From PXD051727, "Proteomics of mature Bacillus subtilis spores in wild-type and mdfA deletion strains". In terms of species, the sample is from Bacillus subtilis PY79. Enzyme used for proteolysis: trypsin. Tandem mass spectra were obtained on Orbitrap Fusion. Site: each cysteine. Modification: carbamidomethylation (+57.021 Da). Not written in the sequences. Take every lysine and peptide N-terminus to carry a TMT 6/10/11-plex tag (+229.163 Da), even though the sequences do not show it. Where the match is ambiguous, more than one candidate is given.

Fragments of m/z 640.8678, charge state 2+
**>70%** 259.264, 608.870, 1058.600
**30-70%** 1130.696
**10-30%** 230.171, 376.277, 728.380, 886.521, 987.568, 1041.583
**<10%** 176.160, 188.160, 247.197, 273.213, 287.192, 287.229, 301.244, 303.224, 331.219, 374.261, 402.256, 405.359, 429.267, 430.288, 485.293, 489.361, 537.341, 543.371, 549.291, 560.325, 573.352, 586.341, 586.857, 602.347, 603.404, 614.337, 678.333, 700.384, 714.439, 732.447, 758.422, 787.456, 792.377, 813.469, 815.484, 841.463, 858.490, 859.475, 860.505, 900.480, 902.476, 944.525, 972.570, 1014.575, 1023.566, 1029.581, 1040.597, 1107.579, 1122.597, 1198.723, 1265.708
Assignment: TAM[Oxidation]ENLK
Chance of being right: 0.90
Other possibilities: none
Modified residues: oxidation on M3 | Error: -0.1 ppm | Share of listed intensity explained: 42% | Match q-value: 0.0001 | Source protein: Uncharacterized spore protein YtfJ (ytfJ, O34806) | Organism: Bacillus subtilis | Stretches of unproven order: none
Marked peaks: whole tag = 230.171; a1 = 303.224; b1 = 331.219; a2 = 374.261; y1 = 376.277; b2 = 402.256; b3-CH4SO = 485.293; y2 = 489.361; b3 = 549.291; y3 = 603.404; prec-CH4SO^2 = 608.870; b4-CH4SO = 614.337; b4 = 678.333; y4-H2O = 714.439; b5-CH4SO = 728.380; y4 = 732.447; b5 = 792.377; y5-CH4SO = 815.484; b6-CH4SO = 841.463; y6-CH4SO = 886.521